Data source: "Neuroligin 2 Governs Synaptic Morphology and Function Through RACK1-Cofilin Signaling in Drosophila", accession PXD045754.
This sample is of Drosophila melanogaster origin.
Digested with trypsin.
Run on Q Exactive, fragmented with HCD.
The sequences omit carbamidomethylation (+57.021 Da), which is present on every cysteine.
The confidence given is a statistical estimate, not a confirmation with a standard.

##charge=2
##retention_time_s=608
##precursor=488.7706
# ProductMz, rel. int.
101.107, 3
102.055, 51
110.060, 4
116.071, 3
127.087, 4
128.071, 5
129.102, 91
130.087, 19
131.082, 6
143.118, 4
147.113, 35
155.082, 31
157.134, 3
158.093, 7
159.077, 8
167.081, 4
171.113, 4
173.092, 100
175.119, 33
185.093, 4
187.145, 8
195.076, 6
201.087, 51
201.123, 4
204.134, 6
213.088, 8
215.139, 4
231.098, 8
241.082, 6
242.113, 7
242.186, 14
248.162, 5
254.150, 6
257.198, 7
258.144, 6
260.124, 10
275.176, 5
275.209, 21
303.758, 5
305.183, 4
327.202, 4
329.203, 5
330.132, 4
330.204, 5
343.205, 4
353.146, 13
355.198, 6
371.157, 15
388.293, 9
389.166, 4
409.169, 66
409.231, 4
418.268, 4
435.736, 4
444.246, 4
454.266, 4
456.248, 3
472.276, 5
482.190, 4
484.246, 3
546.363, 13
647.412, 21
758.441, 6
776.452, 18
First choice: AEETGTLKK 0.99
Elemental formula: C41H73N11O16 | Monoisotopic mass: 975.5237 Da | Mass error: +3.0 ppm | Matched intensity: 57% | Bond coverage: 6 of 8 | Organism: Drosophila melanogaster | Measured neutral mass: 975.527 Da | Order taken from the database: A1-E2, G5-T6
Labelled peaks: y1+ +K 147.113; y2+ +K 275.209; y3+ +L 388.293; y5+ +GT 546.363; y6+ +T 647.412; y7+ +E 776.452; b2+ +AE 201.087; b3+ +E 330.132; y1-H2O+ 129.102; y1-NH3+ 130.087; y2-H2O+ 257.198; y7-H2O+ 758.441; y8-H2O++ 444.246; a2+ 173.092; internal TGT-H2O 242.113; internal TGT 260.124; internal ETGT 389.166; imm K 101.107; imm E 102.055